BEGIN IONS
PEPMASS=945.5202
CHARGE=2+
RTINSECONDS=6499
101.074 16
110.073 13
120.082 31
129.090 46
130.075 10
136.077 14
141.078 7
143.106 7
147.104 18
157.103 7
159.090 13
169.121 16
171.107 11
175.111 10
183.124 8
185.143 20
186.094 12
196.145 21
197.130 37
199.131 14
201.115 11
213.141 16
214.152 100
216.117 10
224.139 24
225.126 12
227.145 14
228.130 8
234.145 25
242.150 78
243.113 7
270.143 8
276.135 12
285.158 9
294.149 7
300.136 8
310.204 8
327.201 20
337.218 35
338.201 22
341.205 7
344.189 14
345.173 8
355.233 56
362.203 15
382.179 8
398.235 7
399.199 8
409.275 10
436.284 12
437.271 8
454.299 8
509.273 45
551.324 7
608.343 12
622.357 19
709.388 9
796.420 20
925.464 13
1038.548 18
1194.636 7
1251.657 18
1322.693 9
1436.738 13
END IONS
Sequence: QILVNAGGVLESTVFQSK (toss-up) or QLLVNAGGVLESTVFQSK (toss-up)
Leucine and isoleucine cannot be told apart here.
Annotated peaks under the best match:
120.082,F immonium
214.152,a2
224.139,b2-H2O
225.126,b2-NH3
234.145,y2
242.150,b2
276.135,int FQ
285.158,int VNA
327.201,int LVN
344.189,y3-H2O
345.173,y3-NH3
355.233,b3
362.203,y3
437.271,b4-NH3
454.299,b4
509.273,y4
551.324,b5-NH3
608.343,y5
622.357,b6-NH3
709.388,y6
796.420,y7
925.464,y8
1038.548,y9
1194.636,y11
1251.657,y12
1322.693,y13
1436.738,y14

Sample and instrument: organism=Solanum tuberosum. Sample conditions: material: tuber tissue. The protease here was trypsin. The instrument in this experiment was Q Exactive.